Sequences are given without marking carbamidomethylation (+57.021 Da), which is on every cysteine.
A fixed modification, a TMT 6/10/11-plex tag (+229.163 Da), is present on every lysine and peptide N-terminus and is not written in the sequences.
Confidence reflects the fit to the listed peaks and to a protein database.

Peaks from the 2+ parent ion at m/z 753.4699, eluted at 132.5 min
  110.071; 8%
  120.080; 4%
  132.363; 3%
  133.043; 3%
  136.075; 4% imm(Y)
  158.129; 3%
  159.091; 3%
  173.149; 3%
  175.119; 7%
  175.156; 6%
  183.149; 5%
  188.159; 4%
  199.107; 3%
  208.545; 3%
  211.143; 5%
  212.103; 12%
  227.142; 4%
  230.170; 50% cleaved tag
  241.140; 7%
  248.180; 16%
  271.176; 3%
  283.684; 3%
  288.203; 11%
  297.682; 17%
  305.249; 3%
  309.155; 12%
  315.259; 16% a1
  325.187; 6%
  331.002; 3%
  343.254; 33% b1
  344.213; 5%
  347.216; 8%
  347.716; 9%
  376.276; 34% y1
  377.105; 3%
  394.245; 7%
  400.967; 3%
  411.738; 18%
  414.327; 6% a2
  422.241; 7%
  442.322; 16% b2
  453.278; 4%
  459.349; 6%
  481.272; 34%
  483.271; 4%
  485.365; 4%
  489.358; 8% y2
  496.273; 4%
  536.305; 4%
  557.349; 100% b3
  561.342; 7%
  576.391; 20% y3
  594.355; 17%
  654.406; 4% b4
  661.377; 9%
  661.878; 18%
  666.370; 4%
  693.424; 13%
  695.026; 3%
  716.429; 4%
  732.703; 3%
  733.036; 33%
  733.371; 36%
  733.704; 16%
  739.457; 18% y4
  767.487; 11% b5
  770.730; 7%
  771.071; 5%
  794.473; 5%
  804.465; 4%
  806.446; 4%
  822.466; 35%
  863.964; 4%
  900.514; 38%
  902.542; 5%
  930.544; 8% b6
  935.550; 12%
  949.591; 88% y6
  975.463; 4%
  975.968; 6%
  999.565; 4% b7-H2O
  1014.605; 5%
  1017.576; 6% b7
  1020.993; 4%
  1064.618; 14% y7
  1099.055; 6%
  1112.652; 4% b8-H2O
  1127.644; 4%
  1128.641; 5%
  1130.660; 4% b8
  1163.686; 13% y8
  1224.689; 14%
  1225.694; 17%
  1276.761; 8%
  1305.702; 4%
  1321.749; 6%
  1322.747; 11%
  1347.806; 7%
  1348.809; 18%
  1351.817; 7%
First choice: LVDPLYSIK
Confidence: 0.99
Share of listed intensity explained: 40%
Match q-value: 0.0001
Protein match: Glucosamine-6-phosphate isomerase (GNPDA1, A0ABI8AI95)
Protein positions: 265-273
Organism: Felis catus
Measured neutral mass: 1504.925 Da
Residues the ladder does not order: none
Likely interfering peptide: NHLVEIPPNLPSSLVELR, 3+, precursor 752.77. Ions: y1 175.119, y2 288.203, b2 481.272, b3 594.355, b4 693.424, y6 716.429, b5 822.466, y8 900.514, b6 935.550, y10 1127.644, y11 1224.689, y12 1321.749

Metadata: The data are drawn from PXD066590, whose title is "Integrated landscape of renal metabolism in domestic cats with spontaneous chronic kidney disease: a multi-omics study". Material from Felis catus was analysed. Experimental condition: material: kidney medulla. Enzymatic digestion was performed using trypsin. The instrument was Orbitrap Fusion Lumos.